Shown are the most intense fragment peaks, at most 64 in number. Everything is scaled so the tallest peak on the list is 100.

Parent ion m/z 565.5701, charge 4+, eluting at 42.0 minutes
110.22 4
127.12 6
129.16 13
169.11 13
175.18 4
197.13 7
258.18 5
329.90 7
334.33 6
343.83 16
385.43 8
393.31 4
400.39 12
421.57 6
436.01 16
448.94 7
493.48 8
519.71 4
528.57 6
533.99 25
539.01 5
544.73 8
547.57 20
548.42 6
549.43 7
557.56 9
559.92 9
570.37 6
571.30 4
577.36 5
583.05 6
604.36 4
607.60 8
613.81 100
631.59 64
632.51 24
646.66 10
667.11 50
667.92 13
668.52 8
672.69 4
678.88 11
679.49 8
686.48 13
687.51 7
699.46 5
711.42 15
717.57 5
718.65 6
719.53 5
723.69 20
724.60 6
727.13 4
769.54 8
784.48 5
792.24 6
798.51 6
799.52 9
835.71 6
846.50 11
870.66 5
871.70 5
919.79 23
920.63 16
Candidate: AGPPVPASHIAPAPVQPPMIRR (confidence 0.99)
Modified residues: none; Molecular formula: C102H167N31O25S; Monoisotopic mass: 2258.2470 Da; Mass error: +1.9 ppm; Explained intensity: 48%; Protein: AT-rich interactive domain-containing protein 1A (ARID1A, O14497); Residues: 1616-1637; Stretches of unproven order: A1-G2, P6-A7, P12-A13, P14-Q16, P17-R21
Peak annotations: imm H = 110.22 | b2 = 129.16 | y1 = 175.18 | y9^2 = 547.57 | y15^3 = 557.56 | y17^3 = 613.81 | y11^2 = 631.59 | y18^3 = 646.66 | y12^2 = 667.11 | y19^3 = 678.88 | y20^3 = 711.42 | y13^2 = 723.69 | y6 = 769.54 | y14^2 = 792.24 | y15^2 = 835.71 | y17^2 = 919.79

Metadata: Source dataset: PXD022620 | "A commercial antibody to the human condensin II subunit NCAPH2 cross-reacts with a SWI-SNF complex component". The sample comes from Homo sapiens. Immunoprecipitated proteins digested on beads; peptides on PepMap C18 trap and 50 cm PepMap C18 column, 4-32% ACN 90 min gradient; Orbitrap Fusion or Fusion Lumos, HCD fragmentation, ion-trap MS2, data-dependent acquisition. Experimental condition: extract: on-bead tryptic digest of immunoprecipitate; method: Orbitrap Fusion. enzyme=trypsin. Fragmentation by HCD. Low-resolution MS/MS; allow 0.5 m/z on fragment masses.